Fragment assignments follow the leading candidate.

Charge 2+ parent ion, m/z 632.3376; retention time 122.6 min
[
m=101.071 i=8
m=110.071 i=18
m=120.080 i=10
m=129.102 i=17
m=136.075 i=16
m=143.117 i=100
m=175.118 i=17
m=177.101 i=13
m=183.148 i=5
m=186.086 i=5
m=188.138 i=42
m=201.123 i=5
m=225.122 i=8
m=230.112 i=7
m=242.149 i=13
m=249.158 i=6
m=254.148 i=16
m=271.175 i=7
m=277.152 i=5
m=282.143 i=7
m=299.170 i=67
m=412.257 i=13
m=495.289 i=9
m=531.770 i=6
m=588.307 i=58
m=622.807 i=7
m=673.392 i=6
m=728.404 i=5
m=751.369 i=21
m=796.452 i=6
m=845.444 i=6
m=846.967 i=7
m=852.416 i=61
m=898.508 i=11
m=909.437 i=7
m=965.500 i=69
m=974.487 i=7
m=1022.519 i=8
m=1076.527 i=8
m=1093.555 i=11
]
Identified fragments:
143.117	a1
965.500	y9
299.170	b2
852.416	y8
588.307	y6
751.369	y7
175.118	y1
136.075	imm Y
242.149	int(QI)
412.257	b3
1093.555	y10
495.289	b4-H2O
1076.527	y10-NH3
101.071	imm Q
271.175	a2
282.143	b2-NH3
Sequence: [+57.0215]-LQITYPASTGR (80%)

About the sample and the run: The proteins were cleaved with trypsin. Spectra were recorded on Q Exactive using HCD fragmentation.